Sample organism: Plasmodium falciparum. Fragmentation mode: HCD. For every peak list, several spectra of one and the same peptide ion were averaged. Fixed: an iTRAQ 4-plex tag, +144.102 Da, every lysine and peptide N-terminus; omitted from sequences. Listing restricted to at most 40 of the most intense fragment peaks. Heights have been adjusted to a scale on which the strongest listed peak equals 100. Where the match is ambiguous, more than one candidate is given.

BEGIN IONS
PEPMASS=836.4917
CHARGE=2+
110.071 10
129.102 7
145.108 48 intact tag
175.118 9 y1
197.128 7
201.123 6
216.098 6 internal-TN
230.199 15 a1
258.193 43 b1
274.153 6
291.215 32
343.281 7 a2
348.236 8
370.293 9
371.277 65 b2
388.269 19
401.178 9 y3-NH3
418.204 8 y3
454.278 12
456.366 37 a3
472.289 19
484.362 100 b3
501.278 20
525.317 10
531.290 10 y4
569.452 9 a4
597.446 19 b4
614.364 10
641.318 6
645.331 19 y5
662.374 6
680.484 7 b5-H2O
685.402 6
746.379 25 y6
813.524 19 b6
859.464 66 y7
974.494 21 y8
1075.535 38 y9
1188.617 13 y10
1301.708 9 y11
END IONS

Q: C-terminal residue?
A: Arginine (R)

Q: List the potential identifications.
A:
#1 LILITDITNINER (almost certain, 99%)

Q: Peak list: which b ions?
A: b1, b2, b3, b4 and b6.

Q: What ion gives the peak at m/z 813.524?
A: The peak at m/z 813.524 is assigned to b6, which represents the first 6 residues (LILITD), charge 1+.